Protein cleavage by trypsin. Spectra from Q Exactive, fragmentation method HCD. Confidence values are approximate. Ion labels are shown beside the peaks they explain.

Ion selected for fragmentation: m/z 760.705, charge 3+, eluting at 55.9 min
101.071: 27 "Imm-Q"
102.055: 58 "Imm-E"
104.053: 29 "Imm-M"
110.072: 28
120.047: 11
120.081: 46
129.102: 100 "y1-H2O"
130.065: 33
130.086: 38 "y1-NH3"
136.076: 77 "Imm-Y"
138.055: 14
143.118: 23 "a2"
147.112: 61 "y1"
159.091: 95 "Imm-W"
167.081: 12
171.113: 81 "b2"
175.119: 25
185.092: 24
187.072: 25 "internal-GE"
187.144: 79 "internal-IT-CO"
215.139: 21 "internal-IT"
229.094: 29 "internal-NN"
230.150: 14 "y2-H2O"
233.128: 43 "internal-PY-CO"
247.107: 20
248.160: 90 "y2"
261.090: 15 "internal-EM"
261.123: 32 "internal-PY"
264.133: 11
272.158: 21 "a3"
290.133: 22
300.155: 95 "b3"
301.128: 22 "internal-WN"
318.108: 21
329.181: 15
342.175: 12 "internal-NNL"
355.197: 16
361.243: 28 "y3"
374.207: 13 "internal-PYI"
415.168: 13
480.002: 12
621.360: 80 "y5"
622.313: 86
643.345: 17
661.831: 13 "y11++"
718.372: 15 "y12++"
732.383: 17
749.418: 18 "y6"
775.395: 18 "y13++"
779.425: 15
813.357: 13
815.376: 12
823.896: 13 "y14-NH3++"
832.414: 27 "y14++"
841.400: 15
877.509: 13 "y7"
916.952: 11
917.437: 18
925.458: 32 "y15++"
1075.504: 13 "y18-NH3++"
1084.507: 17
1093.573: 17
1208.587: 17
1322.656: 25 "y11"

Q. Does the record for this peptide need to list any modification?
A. Modifications to report: none.

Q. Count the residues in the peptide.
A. 19 residues in total.

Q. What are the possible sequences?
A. LGEMWNNLNDSEKQPYITK
P(correct): 0.99
Could also be: none close

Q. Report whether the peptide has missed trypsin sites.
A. 1: after K13.